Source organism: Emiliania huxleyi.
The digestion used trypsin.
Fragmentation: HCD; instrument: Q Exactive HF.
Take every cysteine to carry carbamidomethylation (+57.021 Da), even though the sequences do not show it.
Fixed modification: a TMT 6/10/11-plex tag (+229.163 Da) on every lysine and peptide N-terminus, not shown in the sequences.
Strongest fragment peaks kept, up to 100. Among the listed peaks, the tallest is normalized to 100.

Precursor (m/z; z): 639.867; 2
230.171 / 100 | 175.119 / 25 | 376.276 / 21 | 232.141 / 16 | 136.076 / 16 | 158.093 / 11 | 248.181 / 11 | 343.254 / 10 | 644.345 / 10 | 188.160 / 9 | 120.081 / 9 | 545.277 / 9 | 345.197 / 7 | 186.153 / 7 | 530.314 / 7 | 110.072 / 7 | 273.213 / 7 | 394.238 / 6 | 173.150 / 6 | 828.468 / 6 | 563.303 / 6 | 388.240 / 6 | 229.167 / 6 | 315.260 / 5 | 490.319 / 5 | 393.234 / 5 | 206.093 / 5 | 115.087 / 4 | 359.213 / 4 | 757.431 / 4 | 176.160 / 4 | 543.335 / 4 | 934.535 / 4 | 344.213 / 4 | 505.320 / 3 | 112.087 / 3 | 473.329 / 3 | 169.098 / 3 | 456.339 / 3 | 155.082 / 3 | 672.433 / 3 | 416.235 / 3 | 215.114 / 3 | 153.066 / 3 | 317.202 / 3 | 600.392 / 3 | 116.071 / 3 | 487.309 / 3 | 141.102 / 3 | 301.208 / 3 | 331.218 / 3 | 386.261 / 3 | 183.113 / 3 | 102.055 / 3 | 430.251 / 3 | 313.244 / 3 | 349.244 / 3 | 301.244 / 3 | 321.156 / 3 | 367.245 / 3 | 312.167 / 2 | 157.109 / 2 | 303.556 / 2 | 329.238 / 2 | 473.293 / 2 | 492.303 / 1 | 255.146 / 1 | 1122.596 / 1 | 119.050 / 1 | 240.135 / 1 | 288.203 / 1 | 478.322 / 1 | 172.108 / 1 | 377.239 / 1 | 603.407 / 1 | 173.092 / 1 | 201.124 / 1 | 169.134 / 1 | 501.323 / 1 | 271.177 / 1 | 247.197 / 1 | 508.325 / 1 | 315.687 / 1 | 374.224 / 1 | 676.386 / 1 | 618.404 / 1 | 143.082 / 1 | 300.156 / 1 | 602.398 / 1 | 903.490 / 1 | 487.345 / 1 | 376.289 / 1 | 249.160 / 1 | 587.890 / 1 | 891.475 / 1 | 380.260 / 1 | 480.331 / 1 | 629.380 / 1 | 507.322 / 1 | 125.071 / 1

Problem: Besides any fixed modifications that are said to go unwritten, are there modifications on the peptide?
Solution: None.

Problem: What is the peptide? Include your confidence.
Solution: DAEVLALYR
Posterior probability: 99%

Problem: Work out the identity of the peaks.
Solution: 102.06 immonium E | 112.09 immonium R-NH3 | 136.08 immonium Y | 157.11 y1-H2O | 158.09 y1-NH3 | 175.12 y1 | 230.17 whole tag | 300.16 int AEV | 317.20 a1 | 321.16 y2-NH3 | 345.20 b1 | 388.24 a2 | 416.24 b2 | 545.28 b3 | 644.35 b4 | 757.43 b5 | 828.47 b6 | 934.54 y8

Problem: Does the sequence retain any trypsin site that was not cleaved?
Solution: No, none.

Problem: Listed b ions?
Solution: b1, b2, b3, b4, b5 and b6.

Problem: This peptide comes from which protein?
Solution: Tic110 (Tic110, R1ELU4), residues 493 to 501 (not unique: other genes encoding it, 1).

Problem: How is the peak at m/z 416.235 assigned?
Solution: Identity of m/z 416.235: b2 - the first 2 residues (DA), charge 1+.